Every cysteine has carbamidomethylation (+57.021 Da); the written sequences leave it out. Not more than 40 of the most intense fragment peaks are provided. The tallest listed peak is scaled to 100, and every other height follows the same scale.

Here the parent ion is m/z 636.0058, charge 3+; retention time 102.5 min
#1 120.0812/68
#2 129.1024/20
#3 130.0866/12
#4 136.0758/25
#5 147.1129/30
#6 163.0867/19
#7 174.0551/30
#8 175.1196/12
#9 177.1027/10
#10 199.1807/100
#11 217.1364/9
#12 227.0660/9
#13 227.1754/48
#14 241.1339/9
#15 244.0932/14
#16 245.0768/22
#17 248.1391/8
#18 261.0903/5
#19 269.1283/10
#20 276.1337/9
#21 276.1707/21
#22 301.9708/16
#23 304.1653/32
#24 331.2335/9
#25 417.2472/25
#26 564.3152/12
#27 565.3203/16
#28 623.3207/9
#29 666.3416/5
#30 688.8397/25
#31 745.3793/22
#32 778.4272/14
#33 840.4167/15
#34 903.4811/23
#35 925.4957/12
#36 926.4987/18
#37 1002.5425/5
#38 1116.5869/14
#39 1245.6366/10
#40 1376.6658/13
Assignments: y1 +K at 147.1129 | y3 +AI at 331.2335 | y8 at 903.4811 | y9 +V at 1002.5425 | y10 +N at 1116.5869 | y11 +E at 1245.6366 | y11 2+ at 623.3207 | y12 +M at 1376.6658 | y12 2+ at 688.8397 | y13 2+ +L at 745.3793 | y14 2+ +W(kyn) at 840.4167 | b2 +LL at 227.1754 | b3 +W(kyn) at 417.2472 | y1-H2O at 129.1024 | y1-NH3 at 130.0866 | a2 at 199.1807 | EN internal at 244.0932 | ME internal at 261.0903 | LW(kyn)-CO internal at 276.1707 | LW(kyn) internal at 304.1653
Peptide call: LLW(kyn)LMENVDDVKDAIK (prob. 0.90)
PTMs: oxidation to kynurenine on W3; Formula: C85H140N20O27S; Calculated monoisotopic mass: 1904.9918 Da; Precursor mass error: +2.0 ppm; Intensity explained: 58%; Cleavages seen: 9 of 15; Observed mass: 1904.996 Da

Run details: In terms of species, the sample is from Arabidopsis thaliana. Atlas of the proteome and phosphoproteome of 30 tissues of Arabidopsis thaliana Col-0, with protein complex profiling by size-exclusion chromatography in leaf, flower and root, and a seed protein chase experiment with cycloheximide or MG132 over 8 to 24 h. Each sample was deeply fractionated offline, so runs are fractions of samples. Sample conditions: strain: Columbia-0; genotype: wild type. Digestion: trypsin. Instrument: Q Exactive HF, HCD.